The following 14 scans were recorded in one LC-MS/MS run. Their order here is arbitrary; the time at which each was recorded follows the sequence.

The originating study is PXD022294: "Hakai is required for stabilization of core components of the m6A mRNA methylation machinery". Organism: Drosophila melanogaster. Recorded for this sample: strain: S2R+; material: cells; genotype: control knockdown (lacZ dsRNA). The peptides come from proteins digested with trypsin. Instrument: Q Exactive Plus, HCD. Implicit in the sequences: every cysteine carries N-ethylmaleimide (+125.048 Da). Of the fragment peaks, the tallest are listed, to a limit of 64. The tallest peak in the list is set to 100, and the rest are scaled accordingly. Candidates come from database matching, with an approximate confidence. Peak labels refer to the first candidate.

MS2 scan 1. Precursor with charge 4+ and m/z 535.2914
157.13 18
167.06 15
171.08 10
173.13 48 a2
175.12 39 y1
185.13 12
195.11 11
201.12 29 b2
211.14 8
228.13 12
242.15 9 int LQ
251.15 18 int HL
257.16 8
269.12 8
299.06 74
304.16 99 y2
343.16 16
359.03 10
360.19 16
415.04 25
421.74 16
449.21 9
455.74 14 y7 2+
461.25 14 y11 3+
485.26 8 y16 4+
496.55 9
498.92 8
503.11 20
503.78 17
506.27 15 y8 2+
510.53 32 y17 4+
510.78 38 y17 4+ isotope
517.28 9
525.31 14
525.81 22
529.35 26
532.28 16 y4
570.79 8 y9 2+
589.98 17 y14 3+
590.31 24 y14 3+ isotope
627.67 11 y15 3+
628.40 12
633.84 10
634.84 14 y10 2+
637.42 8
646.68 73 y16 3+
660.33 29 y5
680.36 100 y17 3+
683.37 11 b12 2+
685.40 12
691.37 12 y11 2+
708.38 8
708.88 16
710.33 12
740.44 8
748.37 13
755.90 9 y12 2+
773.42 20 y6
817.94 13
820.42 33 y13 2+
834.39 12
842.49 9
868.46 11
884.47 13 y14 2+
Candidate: VTGIKEELKETHLQLDER
Reliability: confident
RT (min): 108.6

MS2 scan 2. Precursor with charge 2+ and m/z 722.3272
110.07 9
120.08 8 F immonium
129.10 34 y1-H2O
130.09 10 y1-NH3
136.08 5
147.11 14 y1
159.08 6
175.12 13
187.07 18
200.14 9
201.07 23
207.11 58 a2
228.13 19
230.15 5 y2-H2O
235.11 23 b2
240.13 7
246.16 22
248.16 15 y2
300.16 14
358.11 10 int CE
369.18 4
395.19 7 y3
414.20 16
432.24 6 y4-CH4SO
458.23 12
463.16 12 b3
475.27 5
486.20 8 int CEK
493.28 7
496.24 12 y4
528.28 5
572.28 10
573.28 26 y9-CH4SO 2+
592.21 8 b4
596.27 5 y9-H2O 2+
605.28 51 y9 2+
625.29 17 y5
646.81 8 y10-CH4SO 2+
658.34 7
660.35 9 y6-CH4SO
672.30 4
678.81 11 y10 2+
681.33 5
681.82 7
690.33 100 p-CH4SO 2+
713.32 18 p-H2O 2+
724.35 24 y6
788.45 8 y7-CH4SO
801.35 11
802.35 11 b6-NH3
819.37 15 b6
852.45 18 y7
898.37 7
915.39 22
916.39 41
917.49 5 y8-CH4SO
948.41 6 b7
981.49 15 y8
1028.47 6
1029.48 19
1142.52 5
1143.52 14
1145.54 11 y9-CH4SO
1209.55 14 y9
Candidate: SFCEKVETM[Oxidation]TK
Reliability: confident
RT (min): 77.7

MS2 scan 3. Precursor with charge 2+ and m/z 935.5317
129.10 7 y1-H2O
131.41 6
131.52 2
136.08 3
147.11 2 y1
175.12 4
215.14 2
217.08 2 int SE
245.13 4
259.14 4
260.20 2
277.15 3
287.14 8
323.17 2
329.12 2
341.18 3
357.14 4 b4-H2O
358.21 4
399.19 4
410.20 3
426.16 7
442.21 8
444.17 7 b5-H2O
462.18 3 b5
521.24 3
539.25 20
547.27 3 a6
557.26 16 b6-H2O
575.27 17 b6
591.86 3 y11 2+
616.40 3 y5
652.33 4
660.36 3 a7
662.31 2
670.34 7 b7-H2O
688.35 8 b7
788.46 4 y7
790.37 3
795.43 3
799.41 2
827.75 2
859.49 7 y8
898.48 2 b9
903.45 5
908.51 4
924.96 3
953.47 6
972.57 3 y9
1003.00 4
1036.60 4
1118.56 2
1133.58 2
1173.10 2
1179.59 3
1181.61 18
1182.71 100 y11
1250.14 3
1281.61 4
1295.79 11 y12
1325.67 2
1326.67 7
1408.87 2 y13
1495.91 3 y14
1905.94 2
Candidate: SASESLIPLLAGDEVLKK
Reliability: confident
RT (min): 186.3

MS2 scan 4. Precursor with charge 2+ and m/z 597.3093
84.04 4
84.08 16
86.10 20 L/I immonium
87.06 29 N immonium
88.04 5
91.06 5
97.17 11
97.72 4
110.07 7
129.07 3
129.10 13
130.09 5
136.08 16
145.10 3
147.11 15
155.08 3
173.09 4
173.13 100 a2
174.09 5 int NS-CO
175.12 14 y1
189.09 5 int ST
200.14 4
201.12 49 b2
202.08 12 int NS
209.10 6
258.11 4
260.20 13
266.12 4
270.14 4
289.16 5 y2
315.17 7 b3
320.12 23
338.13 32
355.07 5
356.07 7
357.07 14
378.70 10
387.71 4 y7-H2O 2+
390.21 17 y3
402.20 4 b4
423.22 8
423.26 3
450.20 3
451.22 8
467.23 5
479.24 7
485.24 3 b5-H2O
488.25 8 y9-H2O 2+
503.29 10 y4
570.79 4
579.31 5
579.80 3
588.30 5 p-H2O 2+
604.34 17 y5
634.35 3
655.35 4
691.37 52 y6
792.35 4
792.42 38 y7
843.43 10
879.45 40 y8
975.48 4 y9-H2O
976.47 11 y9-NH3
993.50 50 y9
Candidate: SLNSTSTLTNR
Reliability: confident
RT (min): 56.1

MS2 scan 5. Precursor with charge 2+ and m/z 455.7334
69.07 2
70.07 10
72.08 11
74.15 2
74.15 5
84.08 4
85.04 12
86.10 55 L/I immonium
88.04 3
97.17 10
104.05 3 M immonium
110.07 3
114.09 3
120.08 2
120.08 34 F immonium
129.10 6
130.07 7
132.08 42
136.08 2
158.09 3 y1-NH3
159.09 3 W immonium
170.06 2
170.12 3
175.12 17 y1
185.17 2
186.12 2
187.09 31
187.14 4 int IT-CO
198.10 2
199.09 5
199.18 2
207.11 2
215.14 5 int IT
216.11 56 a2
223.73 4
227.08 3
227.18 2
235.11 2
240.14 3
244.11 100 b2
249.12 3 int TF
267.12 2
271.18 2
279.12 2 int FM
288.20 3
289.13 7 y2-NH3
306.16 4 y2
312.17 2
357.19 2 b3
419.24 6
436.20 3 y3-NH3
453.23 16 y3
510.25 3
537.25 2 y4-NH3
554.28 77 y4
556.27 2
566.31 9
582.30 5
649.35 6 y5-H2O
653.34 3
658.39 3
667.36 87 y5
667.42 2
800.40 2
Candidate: GWITFMR
Reliability: confident
RT (min): 156.2

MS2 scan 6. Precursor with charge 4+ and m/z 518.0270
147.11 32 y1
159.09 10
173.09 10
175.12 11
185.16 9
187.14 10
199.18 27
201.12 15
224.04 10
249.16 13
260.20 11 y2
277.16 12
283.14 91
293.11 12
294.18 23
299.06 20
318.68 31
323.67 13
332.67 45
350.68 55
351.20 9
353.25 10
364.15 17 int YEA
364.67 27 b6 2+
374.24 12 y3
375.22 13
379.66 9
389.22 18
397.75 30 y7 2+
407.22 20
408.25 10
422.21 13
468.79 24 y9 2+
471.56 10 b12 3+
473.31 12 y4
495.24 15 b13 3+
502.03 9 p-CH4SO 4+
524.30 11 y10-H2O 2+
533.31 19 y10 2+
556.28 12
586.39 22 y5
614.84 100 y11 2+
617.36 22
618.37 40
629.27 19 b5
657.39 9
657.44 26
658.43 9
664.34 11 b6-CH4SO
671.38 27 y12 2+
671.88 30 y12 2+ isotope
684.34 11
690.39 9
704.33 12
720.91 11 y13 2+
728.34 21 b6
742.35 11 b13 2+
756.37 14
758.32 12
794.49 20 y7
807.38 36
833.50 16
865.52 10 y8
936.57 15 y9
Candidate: HKSEM[Oxidation]VIYEAAHAIVNLK
Reliability: confident
RT (min): 142.4

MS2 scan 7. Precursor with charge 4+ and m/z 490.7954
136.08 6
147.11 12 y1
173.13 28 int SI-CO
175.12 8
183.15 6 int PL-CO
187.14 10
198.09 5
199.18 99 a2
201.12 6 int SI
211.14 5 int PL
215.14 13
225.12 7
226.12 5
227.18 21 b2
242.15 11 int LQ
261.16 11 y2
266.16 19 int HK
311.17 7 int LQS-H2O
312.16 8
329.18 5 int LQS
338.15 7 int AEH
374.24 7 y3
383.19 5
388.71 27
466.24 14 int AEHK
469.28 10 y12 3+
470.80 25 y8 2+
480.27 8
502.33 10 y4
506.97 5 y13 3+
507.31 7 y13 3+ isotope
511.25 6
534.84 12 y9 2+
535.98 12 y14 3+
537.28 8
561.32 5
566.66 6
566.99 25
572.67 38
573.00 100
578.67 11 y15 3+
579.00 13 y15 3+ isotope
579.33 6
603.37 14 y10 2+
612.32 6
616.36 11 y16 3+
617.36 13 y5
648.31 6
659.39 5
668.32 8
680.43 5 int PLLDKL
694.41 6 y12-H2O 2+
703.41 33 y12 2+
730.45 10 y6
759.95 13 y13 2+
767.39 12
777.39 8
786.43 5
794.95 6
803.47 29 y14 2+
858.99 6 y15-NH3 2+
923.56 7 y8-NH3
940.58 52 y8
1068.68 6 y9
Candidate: LLQSIAEHKPLLDKLNK
Reliability: confident
RT (min): 109.8

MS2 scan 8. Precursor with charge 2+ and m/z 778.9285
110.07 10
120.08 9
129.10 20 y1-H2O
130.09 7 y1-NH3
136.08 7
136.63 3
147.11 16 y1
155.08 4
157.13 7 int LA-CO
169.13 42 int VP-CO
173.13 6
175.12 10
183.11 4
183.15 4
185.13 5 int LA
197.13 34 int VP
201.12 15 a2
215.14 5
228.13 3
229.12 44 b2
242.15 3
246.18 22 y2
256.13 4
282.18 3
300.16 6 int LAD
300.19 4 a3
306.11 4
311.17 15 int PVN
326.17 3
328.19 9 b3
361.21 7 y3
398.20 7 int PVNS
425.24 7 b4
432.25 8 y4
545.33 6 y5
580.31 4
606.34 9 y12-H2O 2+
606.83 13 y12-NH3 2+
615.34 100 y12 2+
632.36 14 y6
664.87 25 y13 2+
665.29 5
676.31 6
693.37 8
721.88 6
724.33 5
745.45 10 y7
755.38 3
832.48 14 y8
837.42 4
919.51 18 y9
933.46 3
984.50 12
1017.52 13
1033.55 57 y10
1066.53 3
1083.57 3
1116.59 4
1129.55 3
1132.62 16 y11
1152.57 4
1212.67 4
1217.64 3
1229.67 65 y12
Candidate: LDVPVNSSLSLADVK
Reliability: confident
RT (min): 161.5

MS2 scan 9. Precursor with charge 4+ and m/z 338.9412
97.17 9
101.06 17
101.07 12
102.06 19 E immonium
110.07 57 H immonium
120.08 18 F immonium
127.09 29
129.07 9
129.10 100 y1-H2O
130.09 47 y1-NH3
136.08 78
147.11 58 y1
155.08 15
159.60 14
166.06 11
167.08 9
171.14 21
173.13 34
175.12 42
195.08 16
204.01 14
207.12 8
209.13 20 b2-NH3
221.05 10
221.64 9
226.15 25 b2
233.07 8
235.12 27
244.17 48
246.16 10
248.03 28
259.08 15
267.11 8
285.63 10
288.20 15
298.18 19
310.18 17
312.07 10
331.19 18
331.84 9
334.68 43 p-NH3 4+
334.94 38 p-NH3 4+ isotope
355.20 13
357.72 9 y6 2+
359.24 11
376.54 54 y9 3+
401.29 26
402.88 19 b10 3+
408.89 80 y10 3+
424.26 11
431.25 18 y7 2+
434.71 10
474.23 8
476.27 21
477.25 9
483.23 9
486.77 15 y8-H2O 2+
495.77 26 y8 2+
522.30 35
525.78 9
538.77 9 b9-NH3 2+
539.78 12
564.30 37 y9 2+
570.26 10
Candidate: KPHEFNRPSLK
Reliability: confident
RT (min): 38.8

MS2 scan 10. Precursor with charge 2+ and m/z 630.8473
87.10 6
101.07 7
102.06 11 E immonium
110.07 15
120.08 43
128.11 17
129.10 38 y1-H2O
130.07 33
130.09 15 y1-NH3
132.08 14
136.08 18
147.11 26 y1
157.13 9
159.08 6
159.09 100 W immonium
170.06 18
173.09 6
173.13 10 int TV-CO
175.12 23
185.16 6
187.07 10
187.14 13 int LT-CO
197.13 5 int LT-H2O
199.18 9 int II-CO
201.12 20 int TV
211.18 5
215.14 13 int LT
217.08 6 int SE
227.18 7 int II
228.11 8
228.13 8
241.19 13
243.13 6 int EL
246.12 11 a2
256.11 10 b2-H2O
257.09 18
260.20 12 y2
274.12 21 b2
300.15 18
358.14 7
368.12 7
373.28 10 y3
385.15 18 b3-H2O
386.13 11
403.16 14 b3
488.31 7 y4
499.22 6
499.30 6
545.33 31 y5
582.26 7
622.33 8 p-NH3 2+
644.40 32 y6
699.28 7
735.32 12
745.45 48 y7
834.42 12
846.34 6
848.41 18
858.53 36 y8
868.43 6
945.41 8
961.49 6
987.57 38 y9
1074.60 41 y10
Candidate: WSELTVGDIIK
Reliability: confident
RT (min): 171.6

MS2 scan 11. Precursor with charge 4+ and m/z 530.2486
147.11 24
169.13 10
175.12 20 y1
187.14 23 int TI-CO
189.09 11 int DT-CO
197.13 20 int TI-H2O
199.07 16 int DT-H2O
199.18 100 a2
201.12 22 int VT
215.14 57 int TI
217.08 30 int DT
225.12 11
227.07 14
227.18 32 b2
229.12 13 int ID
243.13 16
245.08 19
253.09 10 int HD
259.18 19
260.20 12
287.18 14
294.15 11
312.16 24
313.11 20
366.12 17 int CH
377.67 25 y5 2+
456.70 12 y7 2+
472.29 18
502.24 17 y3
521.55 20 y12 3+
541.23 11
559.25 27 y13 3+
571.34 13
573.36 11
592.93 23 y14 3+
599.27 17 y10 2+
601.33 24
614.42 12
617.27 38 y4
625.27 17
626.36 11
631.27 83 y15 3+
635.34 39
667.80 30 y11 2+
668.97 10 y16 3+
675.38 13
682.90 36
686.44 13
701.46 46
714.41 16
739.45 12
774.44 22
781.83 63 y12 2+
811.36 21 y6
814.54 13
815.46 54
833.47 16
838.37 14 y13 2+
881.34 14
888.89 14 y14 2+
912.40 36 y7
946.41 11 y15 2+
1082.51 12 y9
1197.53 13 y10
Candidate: LIDTICHDAVTGHDVCR
Reliability: confident
RT (min): 140.0

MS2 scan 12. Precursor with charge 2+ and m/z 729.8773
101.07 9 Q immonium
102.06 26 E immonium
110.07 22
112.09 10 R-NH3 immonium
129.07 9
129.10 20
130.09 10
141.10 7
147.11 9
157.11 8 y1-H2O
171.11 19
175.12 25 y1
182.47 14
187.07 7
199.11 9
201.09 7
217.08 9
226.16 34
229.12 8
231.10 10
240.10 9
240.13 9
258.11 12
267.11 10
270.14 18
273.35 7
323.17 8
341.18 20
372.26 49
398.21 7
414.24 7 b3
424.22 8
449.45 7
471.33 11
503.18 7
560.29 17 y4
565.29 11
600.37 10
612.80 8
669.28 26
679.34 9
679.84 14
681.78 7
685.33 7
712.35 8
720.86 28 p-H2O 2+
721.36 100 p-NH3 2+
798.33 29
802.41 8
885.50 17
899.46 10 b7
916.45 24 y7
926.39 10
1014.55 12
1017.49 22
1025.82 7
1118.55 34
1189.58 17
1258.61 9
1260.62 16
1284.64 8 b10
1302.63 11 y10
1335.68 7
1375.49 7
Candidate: RKEELNEAWQR
Reliability: probable
RT (min): 55.7

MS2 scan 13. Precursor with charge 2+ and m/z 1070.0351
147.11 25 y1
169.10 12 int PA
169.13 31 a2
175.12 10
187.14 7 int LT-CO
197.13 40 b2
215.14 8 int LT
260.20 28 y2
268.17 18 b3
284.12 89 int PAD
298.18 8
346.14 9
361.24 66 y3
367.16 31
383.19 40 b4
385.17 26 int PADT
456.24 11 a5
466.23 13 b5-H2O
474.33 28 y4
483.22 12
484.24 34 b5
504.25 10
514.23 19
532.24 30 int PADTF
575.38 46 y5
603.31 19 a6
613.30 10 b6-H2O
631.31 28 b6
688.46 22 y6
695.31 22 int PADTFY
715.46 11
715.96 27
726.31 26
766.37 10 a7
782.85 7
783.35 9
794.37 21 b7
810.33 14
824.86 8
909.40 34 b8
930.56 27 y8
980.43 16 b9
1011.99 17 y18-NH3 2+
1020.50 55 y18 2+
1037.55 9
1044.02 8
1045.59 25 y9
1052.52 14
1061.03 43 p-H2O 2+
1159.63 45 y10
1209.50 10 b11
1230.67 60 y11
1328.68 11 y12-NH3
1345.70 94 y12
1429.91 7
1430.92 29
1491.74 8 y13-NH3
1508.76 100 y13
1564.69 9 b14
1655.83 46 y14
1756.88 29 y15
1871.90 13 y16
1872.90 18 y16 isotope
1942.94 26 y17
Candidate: VPADTFYDANDNQLTLTLK
Reliability: confident
RT (min): 175.3

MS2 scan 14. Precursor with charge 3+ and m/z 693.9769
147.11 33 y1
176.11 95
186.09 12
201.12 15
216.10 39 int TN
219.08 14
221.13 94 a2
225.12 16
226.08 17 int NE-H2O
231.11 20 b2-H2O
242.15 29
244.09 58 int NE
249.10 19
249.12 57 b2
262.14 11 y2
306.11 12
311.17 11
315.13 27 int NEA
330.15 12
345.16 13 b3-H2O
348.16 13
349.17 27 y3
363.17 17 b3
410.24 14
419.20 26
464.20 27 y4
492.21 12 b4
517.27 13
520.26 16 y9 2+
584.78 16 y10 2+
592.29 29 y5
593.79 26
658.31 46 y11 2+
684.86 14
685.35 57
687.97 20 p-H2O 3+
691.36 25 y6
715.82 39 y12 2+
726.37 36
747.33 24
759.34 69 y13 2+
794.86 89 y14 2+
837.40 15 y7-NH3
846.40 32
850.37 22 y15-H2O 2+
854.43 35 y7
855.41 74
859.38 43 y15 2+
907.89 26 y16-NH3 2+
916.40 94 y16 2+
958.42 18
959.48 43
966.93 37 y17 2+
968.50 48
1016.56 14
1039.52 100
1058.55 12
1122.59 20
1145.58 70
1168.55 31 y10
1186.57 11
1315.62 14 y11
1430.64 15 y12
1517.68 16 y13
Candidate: FTNEASDFEGQYVKDSDK
Reliability: confident
RT (min): 105.4